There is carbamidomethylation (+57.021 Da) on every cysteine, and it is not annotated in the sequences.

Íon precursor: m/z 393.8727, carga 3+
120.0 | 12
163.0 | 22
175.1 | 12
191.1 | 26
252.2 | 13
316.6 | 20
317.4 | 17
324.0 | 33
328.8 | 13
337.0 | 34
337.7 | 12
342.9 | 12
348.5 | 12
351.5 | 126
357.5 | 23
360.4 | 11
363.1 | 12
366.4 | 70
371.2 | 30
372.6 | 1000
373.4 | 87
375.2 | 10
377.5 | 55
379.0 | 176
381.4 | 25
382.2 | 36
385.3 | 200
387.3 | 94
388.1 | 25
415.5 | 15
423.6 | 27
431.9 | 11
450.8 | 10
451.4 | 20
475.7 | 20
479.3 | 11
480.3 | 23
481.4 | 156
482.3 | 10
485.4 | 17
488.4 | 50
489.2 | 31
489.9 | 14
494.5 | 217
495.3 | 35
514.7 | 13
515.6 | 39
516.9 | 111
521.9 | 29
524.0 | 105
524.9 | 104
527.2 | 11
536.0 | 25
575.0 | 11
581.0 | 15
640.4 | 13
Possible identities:
1) M[Oxidation]ADTLERVTK | 0.90
Modified residues: oxidation on M1 | Formula: C48H86N14O18S | Explained intensity: 9% | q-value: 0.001 | Protein: Acyl carrier protein (acpA, P80643) | Position in protein: 1-10 | Protein's organism: Bacillus subtilis | Observed mass: 1178.596 Da | Stretches of unproven order: D3-K10
Peak identities: 191.1 -> a2 | 481.4 -> y8++ | 516.9 -> y9++

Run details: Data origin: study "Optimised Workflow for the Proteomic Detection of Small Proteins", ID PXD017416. Organism of origin: Bacillus subtilis subsp. subtilis str. 168. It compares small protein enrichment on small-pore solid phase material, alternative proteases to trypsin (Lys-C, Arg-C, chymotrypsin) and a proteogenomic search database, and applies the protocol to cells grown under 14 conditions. Conditions of this sample: strain: 168 trp+; material: cells; extract: Lys-C digest; method: LTQ Orbitrap Elite, CID. The protein sample was treated with trypsin for digestion. MS/MS fragmentation: CID. Low-resolution MS/MS; allow 0.5 m/z on fragment masses.